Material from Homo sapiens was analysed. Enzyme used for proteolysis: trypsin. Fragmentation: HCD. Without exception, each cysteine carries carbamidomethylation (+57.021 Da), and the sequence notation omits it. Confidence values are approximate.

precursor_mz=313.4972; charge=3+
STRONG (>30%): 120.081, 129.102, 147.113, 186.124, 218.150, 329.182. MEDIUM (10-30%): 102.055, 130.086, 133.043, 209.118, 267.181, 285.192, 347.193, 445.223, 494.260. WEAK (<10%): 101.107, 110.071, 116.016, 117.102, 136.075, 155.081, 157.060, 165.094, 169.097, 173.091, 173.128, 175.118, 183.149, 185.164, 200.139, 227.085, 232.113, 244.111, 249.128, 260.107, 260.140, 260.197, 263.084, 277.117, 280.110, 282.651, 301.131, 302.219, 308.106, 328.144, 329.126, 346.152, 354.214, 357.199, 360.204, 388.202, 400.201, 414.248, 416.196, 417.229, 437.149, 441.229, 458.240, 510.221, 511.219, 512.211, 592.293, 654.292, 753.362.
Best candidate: GKVCFEAK
Certainty: almost certain
Elemental formula: C41H67N11O12S
Calculated mass: 937.4691 Da
Bonds covered: 7 of 7
From protein: Heterogeneous nuclear ribonucleoprotein U-like protein 2 (HNRNPUL2, Q1KMD3)
Species: Homo sapiens
Observed mass: 937.470 Da
Peaks accounted for: 147.113 is y1 | 218.150 is y2 | 347.193 is y3 | 494.260 is y4 | 654.292 is y5 | 753.362 is y6 | 441.229 is y7 2+ | 186.124 is b2 | 285.192 is b3 | 445.223 is b4 | 592.293 is b5 | 129.102 is y1-H2O | 130.086 is y1-NH3 | 200.139 is y2-H2O | 329.182 is y3-H2O | 165.094 is y3-H2O 2+ | 169.097 is b2-NH3 | 267.181 is b3-H2O | 417.229 is a4 | 232.113 is internal-VC-CO | 260.107 is internal-VC | 277.117 is internal-FE | 280.110 is internal-CF-CO | 308.106 is internal-CF | 388.202 is internal-KVC | 437.149 is internal-CFE | 101.107 is immonium K | 102.055 is immonium E | 120.081 is immonium F | 133.043 is immonium C(cam)